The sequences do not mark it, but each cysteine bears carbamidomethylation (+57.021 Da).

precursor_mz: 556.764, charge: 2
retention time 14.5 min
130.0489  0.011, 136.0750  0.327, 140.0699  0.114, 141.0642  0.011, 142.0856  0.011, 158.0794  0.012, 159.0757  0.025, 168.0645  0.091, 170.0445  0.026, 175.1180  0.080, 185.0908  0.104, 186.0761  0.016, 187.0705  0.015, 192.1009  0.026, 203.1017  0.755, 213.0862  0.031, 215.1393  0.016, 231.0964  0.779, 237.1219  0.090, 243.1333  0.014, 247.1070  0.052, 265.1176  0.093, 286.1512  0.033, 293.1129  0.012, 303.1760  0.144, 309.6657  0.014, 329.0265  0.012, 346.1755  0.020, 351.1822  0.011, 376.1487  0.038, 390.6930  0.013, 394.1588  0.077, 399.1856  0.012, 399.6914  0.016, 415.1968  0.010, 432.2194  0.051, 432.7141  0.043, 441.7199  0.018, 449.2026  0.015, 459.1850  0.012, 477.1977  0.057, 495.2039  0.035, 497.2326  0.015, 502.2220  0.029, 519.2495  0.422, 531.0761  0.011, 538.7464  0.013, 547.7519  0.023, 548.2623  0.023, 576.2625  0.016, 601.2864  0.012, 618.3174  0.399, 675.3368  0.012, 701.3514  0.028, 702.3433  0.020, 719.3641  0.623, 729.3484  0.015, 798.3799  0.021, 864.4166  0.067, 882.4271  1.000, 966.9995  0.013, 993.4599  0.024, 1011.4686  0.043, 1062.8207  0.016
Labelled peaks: imm. Y at 136.0750, y1 at 175.1180, a2 at 203.1017, b2-H2O at 213.0862, b2 at 231.0964, internal YT-CO at 237.1219, internal YT-H2O at 247.1070, internal YT at 265.1176, y2-NH3 at 286.1512, internal EY at 293.1129, y2 at 303.1760, y5++ at 309.6657, y6-H2O++ at 351.1822, b3-H2O at 376.1487, b3 at 394.1588, y3 at 432.2194, y7-H2O++ at 432.7141, y7++ at 441.7199, b4-H2O at 477.1977, b4 at 495.2039, y8-H2O++ at 497.2326, y4-NH3 at 502.2220, y4 at 519.2495, prec-H2O++ at 547.7519, b5-H2O at 576.2625, y5-NH3 at 601.2864, y5 at 618.3174, y6-H2O at 701.3514, y6-NH3 at 702.3433, y6 at 719.3641, y7-H2O at 864.4166, y7 at 882.4271, y8-H2O at 993.4599, y8 at 1011.4686
Proposed peptide: TEYTVSEQR (prob. 99%)
Modified residues: none; Calculated monoisotopic mass: 1111.5146 Da; Share of listed intensity explained: 88%; Bonds covered: 8 of 8; Species: Caenorhabditis elegans; Observed mass: 1111.513 Da; Stretches of unproven order: none

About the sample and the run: Source organism: Caenorhabditis elegans. Sample details: material: embryos; treatment: heat stress (26 °C); extract: GFP-Trap immunoprecipitation. The digestion used trypsin. Instrument: Orbitrap Exploris 480; fragmentation: HCD.